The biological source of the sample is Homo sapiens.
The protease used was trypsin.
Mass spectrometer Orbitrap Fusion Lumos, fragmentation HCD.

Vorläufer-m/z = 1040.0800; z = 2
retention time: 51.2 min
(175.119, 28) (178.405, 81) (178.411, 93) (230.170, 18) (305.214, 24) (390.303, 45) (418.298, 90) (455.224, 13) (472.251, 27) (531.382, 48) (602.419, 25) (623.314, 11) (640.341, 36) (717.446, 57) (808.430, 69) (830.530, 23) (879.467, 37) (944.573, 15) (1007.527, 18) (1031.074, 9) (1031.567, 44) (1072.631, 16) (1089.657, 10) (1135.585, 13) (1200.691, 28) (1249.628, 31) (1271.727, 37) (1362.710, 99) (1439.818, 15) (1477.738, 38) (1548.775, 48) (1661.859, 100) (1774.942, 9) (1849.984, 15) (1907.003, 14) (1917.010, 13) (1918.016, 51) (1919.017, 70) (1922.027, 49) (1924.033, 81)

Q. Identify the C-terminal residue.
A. Arginine, symbol R.

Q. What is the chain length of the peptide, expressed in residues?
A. Peptide length = 17 residues.

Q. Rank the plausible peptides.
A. [TMTpro]-ILADLNQQAPAPAPAER
Probability: 0.99
Other candidates: -

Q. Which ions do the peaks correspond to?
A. 175.119 (y1), 472.251 (y4), 640.341 (y6), 808.430 (y8), 879.467 (y9), 1007.527 (y10), 1135.585 (y11), 1249.628 (y12), 1362.710 (y13), 1477.738 (y14), 1548.775 (y15), 1661.859 (y16), 418.298 (b1), 531.382 (b2), 602.419 (b3), 717.446 (b4), 830.530 (b5), 944.573 (b6), 1072.631 (b7), 1200.691 (b8), 1271.727 (b9), 1439.818 (b11), 455.224 (y4-NH3), 623.314 (y6-NH3), 390.303 (a1), 1031.074 (parent-H2O²⁺), 1031.567 (parent-NH3²⁺), 305.214 (cleaved tag)

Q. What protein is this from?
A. Krueppel-like factor 13 (KLF13, Q9Y2Y9), residues 67 to 83.

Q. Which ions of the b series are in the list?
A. b1, b2, b3, b4, b5, b6, b7, b8, b9 and b11.

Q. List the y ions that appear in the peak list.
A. y1, y4, y6, y8, y9, y10, y11, y12, y13, y14, y15 and y16.

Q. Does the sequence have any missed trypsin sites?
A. No missed sites.